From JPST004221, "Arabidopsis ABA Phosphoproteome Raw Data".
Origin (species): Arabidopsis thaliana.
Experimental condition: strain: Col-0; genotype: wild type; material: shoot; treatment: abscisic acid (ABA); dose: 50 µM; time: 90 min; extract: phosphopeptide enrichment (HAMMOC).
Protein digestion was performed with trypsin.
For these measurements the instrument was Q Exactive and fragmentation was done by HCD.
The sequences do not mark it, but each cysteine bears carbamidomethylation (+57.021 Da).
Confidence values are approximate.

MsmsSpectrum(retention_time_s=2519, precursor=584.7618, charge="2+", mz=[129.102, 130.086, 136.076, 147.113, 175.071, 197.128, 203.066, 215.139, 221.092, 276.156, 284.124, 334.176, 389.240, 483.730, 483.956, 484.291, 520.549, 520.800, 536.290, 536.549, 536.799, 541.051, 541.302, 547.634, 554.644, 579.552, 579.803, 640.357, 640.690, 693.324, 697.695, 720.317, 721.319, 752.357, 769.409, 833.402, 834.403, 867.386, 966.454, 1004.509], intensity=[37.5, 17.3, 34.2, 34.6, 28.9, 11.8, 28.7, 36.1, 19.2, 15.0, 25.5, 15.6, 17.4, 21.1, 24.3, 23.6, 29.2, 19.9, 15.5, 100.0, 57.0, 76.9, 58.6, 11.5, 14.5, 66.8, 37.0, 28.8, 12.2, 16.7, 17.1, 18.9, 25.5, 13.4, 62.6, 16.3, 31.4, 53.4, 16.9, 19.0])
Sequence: DSVDS(+79.97)PVLEK
Certainty: 0.99
Modifications: phosphorylation on S5
Neutral mass: 1167.509 Da
Residues the ladder does not order: D1-S2, S5-V7
Marked peaks:
y7-98 769.409
y7 867.386
y1-18 129.102
y1 147.113
a2 175.071
b2 203.066
b3-18 284.124
y8^2 483.730
y3 389.240
y1-17 130.086
y8 966.454
y2 276.156
y6 752.357